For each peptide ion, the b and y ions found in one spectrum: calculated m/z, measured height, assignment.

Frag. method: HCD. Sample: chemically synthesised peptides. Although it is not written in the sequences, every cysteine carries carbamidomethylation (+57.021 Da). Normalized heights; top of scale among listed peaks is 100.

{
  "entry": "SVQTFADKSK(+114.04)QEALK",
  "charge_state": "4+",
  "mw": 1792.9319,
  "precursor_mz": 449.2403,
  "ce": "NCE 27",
  "mz_array": [147.113, 187.108, 260.197, 315.166, 331.234, 411.226, 416.214, 459.256, 460.249, 523.304, 580.817, 588.335, 616.336, 689.870, 740.394, 917.505],
  "intensity_array": [28, 27, 8, 9, 9, 5, 13, 4, 13, 16, 43, 17, 100, 41, 17, 9],
  "annotation": ["y(1)", "b(2)", "y(2)", "b(3)", "y(3)", "y(10)(3+)", "b(4)", "y(7)(2+)", "y(11)(3+)", "y(8)(2+)", "y(9)(2+)", "y(5)", "y(10)(2+)", "y(11)(2+)", "y(12)(2+)", "y(7)"]
}

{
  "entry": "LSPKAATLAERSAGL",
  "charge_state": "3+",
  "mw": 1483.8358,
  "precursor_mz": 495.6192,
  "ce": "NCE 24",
  "mz_array": [132.102, 189.123, 201.123, 260.160, 316.672, 335.200, 347.193, 352.190, 391.742, 408.732, 427.261, 503.294, 568.345, 569.833, 594.341, 613.349, 632.336, 642.867, 648.867, 669.393, 677.378, 686.383, 703.373, 782.477, 816.457, 853.514, 917.505, 988.542, 1059.579],
  "intensity_array": [11, 17, 37, 1, 1, 3, 1, 18, 4, 7, 2, 10, 3, 3, 3, 4, 42, 100, 19, 27, 33, 20, 60, 12, 6, 1, 2, 2, 4],
  "annotation": ["y(1)", "y(2)", "b(2)", "y(3)", "y(6)(2+)", "b(7)(2+)", "y(4)", "y(7)(2+)", "b(8)(2+)", "y(8)(2+)", "b(9)(2+)", "y(5)", "b(6)", "b(11)(2+)", "y(12)(2+)", "b(12)(2+)", "y(6)", "y(13)(2+)", "b(13)(2+)", "b(7)", "b(14)(2+)", "y(14)(2+)", "y(7)", "b(8)", "y(8)", "b(9)", "y(9)", "y(10)", "y(11)"]
}

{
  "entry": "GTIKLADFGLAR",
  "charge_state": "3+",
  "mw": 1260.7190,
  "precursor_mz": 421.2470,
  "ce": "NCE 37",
  "mz_array": [159.076, 175.119, 246.156, 359.240, 400.255, 416.262, 513.340, 563.330, 584.377, 678.357, 699.404, 749.394, 862.478],
  "intensity_array": [7, 40, 43, 22, 4, 100, 13, 26, 6, 6, 12, 9, 13],
  "annotation": ["b(2)", "y(1)", "y(2)", "y(3)", "b(4)", "y(4)", "b(5)", "y(5)", "b(6)", "y(6)", "b(7)", "y(7)", "y(8)"]
}

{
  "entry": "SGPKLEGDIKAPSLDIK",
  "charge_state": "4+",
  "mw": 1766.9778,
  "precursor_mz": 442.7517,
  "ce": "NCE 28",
  "mz_array": [145.061, 147.113, 242.114, 244.658, 260.197, 306.671, 335.182, 336.700, 366.205, 370.208, 372.219, 375.224, 392.695, 398.556, 436.266, 483.293, 488.308, 492.808, 509.631, 513.285, 541.982, 548.803, 550.322, 560.989, 575.340, 578.832, 597.330, 612.335, 640.846, 643.354, 669.357, 672.393, 699.896, 743.430, 754.901, 763.943, 784.384, 871.525, 897.468],
  "intensity_array": [43, 35, 2, 3, 100, 6, 2, 18, 2, 11, 5, 26, 3, 1, 17, 17, 13, 31, 3, 3, 40, 20, 5, 20, 12, 25, 5, 14, 15, 6, 4, 33, 11, 25, 2, 4, 8, 4, 9],
  "annotation": ["b(2)", "y(1)", "b(3)", "y(4)(2+)", "y(2)", "b(6)(2+)", "b(7)(2+)", "y(6)(2+)", "b(11)(3+)", "b(4)", "y(7)(2+)", "y(3)", "b(8)(2+)", "b(12)(3+)", "y(8)(2+)", "b(5)", "y(4)", "y(9)(2+)", "y(14)(3+)", "b(10)(2+)", "y(15)(3+)", "b(11)(2+)", "y(10)(2+)", "y(16)(3+)", "y(5)", "y(11)(2+)", "b(12)(2+)", "b(6)", "b(13)(2+)", "y(12)(2+)", "b(7)", "y(6)", "y(13)(2+)", "y(7)", "b(15)(2+)", "y(14)(2+)", "b(8)", "y(8)", "b(9)"]
}

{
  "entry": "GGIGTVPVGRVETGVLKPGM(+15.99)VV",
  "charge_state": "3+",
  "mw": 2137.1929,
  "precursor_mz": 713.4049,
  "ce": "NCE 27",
  "mz_array": [228.134, 285.156, 386.203, 485.272, 518.264, 646.359, 729.411, 759.443, 827.471, 877.006, 915.533, 927.529, 956.040, 1016.581],
  "intensity_array": [3, 2, 3, 4, 9, 2, 3, 2, 100, 12, 1, 8, 17, 1],
  "annotation": ["b(3)", "b(4)", "b(5)", "b(6)", "y(5)", "y(6)", "y(14)(2+)", "y(7)", "y(16)(2+)", "y(17)(2+)", "y(9)", "y(18)(2+)", "y(19)(2+)", "y(10)"]
}

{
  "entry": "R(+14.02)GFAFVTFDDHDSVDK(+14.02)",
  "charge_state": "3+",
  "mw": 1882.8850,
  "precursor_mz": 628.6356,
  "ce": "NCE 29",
  "mz_array": [161.128, 276.155, 346.698, 357.674, 375.224, 397.221, 415.188, 446.251, 462.256, 472.701, 546.236, 577.283, 593.319, 596.759, 646.294, 654.312, 692.388, 711.826, 714.342, 793.436, 829.369, 862.389, 944.396, 1055.531, 1091.464, 1170.558, 1192.512],
  "intensity_array": [36, 6, 5, 30, 5, 16, 42, 25, 23, 19, 36, 37, 100, 34, 4, 16, 80, 31, 28, 41, 30, 66, 58, 28, 45, 29, 40],
  "annotation": ["y(1)", "y(2)", "b(6)(2+)", "y(6)(2+)", "y(3)", "b(7)(2+)", "y(7)(2+)", "b(4)", "y(4)", "y(8)(2+)", "y(9)(2+)", "y(5)", "b(5)", "y(10)(2+)", "y(11)(2+)", "b(11)(2+)", "b(6)", "b(12)(2+)", "y(6)", "b(7)", "y(7)", "b(15)(2+)", "y(8)", "b(9)", "y(9)", "b(10)", "y(10)"]
}

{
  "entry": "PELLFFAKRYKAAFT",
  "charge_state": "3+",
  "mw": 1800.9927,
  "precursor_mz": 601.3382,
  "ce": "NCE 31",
  "mz_array": [120.066, 227.103, 267.134, 340.187, 453.271, 528.303, 537.303, 601.838, 675.372, 697.403, 700.366, 731.914, 732.922, 768.440, 788.456, 841.974, 852.977, 856.468, 984.562, 1055.600, 1202.668, 1349.736],
  "intensity_array": [29, 83, 30, 36, 8, 6, 11, 32, 38, 5, 9, 46, 15, 12, 100, 10, 68, 5, 5, 7, 5, 4],
  "annotation": ["y(1)", "b(2)", "y(2)", "b(3)", "b(4)", "y(9)(2+)", "y(5)", "y(10)(2+)", "y(11)(2+)", "b(11)(2+)", "y(6)", "y(12)(2+)", "b(12)(2+)", "b(13)(2+)", "y(13)(2+)", "b(14)(2+)", "y(14)(2+)", "y(7)", "y(8)", "y(9)", "y(10)", "y(11)"]
}

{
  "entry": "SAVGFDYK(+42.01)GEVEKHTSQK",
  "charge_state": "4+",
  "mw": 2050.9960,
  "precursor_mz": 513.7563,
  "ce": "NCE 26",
  "mz_array": [147.113, 159.076, 258.145, 438.233, 463.251, 478.762, 492.588, 530.930, 571.794, 577.262, 579.953, 593.285, 598.960, 600.310, 631.983, 656.846, 738.378, 740.325, 795.892, 857.448, 869.426, 889.423, 897.936, 1142.580],
  "intensity_array": [3, 43, 13, 9, 3, 6, 16, 13, 84, 6, 38, 9, 58, 6, 60, 50, 50, 6, 100, 2, 26, 4, 77, 3],
  "annotation": ["y(1)", "b(2)", "b(3)", "y(11)(3+)", "y(4)", "y(8)(2+)", "y(12)(3+)", "y(13)(3+)", "y(10)(2+)", "b(6)", "y(14)(3+)", "b(16)(3+)", "y(15)(3+)", "y(5)", "y(16)(3+)", "y(11)(2+)", "y(12)(2+)", "b(7)", "y(13)(2+)", "y(7)", "y(14)(2+)", "b(16)(2+)", "y(15)(2+)", "y(10)"]
}

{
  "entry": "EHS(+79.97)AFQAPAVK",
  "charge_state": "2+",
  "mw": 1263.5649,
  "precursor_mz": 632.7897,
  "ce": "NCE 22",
  "mz_array": [147.113, 246.181, 267.109, 317.218, 414.271, 434.107, 485.308, 568.268, 613.367, 652.213, 760.435, 780.271, 831.472, 851.308, 998.471, 1118.467],
  "intensity_array": [36, 14, 46, 7, 100, 9, 59, 31, 33, 7, 47, 13, 21, 22, 60, 15],
  "annotation": ["y(1)", "y(2)", "b(2)", "y(3)", "y(4)", "b(3)", "y(5)", "y(10)(2+)", "y(6)", "b(5)", "y(7)", "b(6)", "y(8)", "b(7)", "y(9)", "b(10)"]
}